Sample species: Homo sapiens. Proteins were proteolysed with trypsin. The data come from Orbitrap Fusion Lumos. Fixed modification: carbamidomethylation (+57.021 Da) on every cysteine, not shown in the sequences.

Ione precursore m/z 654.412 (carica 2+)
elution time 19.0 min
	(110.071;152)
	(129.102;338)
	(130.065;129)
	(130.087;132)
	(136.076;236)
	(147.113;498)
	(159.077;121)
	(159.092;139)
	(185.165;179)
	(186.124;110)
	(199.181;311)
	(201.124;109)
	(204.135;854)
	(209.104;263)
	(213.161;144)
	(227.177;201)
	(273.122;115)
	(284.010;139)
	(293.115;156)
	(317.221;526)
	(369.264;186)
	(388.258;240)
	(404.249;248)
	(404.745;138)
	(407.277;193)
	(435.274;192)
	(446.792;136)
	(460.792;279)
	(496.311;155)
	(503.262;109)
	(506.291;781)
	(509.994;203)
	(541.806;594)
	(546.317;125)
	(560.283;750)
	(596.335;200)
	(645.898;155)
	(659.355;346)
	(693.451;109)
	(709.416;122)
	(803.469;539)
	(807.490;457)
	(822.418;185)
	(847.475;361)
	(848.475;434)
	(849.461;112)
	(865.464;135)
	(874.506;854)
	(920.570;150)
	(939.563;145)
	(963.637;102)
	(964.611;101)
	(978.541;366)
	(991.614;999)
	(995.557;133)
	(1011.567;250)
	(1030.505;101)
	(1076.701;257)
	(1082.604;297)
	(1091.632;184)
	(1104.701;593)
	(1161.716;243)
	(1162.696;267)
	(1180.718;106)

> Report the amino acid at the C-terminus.
K, that is, lysine.

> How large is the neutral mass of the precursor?
1306.809 Da, i.e. (m/z − 1.00728) × 2.

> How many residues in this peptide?
Length: 12 residues.

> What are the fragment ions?
147.11 y1 +K, 204.14 y2 +G, 317.22 y3 +L, 388.26 y4 +A, 939.56 y9, 213.16 b2 +LV, 369.26 b3 +R, 693.45 b6 +PVQ, 807.49 b7 +N, 404.25 b7 2+, 920.57 b8 +L, 460.79 b8 2+, 991.61 b9 +A, 496.31 b9 2+, 1104.70 b10 +L, 1161.72 b11 +G, 129.10 y1-H2O, 130.09 y1-NH3, 186.12 y2-H2O, 185.17 a2, 1076.70 a10, 645.90 p-NH3 2+

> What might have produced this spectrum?
LVRPVQNLALGK
Chance of being right: 0.99
Likely interfering peptide: LIAHAGSLTNLAK (2+, m/z 654.88): 227.18 b2, 435.27 b4, 803.47 y8, 874.51 y9, 978.54 b10, 1011.57 y10, 1082.60 y11, 1091.63 b11